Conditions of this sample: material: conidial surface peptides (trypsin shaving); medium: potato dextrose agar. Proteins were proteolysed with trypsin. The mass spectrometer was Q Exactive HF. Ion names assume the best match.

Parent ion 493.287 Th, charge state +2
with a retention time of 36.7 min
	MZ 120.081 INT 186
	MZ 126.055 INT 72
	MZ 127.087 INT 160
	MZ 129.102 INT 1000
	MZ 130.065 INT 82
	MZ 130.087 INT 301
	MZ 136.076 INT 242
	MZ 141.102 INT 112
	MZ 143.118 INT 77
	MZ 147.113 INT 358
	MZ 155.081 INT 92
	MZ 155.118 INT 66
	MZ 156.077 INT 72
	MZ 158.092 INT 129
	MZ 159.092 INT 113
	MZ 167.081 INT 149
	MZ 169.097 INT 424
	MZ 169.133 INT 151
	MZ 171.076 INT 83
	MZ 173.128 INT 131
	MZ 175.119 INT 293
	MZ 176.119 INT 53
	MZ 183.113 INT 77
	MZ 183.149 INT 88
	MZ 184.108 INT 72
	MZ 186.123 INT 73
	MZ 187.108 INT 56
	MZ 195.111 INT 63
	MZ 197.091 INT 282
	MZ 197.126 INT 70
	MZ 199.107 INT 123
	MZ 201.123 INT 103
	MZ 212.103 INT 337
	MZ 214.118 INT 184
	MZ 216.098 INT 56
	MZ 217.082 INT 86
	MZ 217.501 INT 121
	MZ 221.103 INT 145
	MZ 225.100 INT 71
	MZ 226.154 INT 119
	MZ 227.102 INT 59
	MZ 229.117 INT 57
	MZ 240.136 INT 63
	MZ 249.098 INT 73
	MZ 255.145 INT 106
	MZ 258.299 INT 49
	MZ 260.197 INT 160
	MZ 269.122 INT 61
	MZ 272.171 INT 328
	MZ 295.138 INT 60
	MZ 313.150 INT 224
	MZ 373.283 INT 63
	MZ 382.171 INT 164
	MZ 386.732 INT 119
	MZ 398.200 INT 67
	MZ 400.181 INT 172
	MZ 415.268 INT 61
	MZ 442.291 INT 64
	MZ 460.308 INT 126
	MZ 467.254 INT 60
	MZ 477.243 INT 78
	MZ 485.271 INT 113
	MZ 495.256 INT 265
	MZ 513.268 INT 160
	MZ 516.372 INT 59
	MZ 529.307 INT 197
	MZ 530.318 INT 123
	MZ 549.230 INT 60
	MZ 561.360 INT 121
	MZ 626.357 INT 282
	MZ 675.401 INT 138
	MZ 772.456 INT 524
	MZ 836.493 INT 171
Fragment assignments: {"129.102": "y1-H2O", "772.456": "y7", "147.113": "y1", "130.087": "y1-NH3", "197.091": "b2-NH3", "313.150": "internal-PNT", "214.118": "b2", "400.181": "internal-PNTS", "260.197": "y2", "513.268": "internal-PNTSL", "675.401": "y6", "460.308": "y4", "561.360": "y5", "386.732": "y7++", "186.123": "a2", "373.283": "y3", "295.138": "internal-PNT-H2O"}
Match: VNPNTSLIK [0.99]
Mods: none | Backbone bonds with an ion: 7 of 8 | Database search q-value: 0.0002 | Neutral mass: 984.559 Da | Stretches of unproven order: V1-N2